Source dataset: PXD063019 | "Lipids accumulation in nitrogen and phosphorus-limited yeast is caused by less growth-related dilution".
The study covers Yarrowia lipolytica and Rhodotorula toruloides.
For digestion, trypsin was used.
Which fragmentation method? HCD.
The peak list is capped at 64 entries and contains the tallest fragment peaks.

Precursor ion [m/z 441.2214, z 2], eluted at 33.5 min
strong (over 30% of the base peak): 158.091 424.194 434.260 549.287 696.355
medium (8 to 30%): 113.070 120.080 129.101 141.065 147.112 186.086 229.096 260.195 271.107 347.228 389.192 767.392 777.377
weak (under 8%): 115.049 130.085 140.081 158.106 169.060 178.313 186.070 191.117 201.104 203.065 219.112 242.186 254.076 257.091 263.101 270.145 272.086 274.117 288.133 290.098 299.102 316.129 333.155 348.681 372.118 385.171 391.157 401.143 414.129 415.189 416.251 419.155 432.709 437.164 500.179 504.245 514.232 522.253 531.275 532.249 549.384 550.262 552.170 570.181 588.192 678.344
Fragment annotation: 696.36: y6; 549.29: y5; 158.09: a2; 434.26: y4; 767.39: y7; 186.09: b2; 120.08: F immonium; 147.11: y1; 260.20: y2; 129.10: y1-H2O; 347.23: y3; 130.09: y1-NH3; 191.12: int. AF-CO; 678.34: y6-H2O; 531.28: y5-H2O; 333.16: b3; 272.09: int. DSS-H2O; 263.10: int. FD; 348.68: y6++; 316.13: b3-NH3; 219.11: int. AF; 242.19: y2-H2O; 416.25: y4-H2O; 169.06: b2-NH3; 437.16: int. FDSS; 432.71: p-NH3++; 290.10: int. DSS; 203.07: int. DS
Putative IDs: {"NAFDSSLK": "99%"}
Chemical formula: C38H60N10O14; Theoretical neutral mass: 880.4290 Da; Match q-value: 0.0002; Observed mass: 880.428 Da; Residues the ladder does not order: none